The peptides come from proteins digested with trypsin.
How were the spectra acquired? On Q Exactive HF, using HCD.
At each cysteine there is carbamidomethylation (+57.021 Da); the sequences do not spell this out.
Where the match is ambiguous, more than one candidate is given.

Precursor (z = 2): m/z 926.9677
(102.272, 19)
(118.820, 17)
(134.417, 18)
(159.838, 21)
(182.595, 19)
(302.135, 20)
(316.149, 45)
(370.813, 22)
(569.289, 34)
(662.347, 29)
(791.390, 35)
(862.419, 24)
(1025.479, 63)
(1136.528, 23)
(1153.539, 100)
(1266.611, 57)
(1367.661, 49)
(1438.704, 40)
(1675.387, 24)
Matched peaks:
SDV internal 302.135
b3 316.149
b6-18 569.289
y6 662.347
y7 791.390
y8 862.419
y9 1025.479
y10-17 1136.528
y10 1153.539
y11 1266.611
y12 1367.661
y13 1438.704
Shortlist:
  LSDVATLQYAEGTSEIR: very high
Error: -0.3 ppm
Matched intensity: 79%
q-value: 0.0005
Precursor neutral mass: 1851.921 Da